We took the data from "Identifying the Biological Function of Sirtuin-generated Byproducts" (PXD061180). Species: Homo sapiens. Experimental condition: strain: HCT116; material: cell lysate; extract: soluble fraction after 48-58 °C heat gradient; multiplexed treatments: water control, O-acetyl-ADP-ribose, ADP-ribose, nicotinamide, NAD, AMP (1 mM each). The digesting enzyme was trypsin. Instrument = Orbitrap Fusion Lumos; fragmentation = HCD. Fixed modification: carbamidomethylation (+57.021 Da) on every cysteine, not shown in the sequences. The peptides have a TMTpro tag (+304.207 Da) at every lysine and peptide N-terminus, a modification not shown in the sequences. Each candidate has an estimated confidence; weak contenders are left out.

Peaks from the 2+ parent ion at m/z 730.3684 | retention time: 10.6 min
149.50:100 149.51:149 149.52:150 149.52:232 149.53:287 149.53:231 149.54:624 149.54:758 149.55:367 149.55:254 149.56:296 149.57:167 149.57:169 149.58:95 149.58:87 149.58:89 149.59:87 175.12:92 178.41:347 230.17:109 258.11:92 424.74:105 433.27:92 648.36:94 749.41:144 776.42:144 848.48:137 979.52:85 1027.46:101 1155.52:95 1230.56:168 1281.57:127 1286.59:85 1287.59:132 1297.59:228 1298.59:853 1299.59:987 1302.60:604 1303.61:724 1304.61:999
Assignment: GASQAGMTGYGR [likely, 75%]; else none of these [long shot, 25%]
Neutral mass: 1458.722 Da
Peak assignments:
y1: 175.12
b2: 433.27
b4: 648.36
b6: 776.42
y10: 1027.46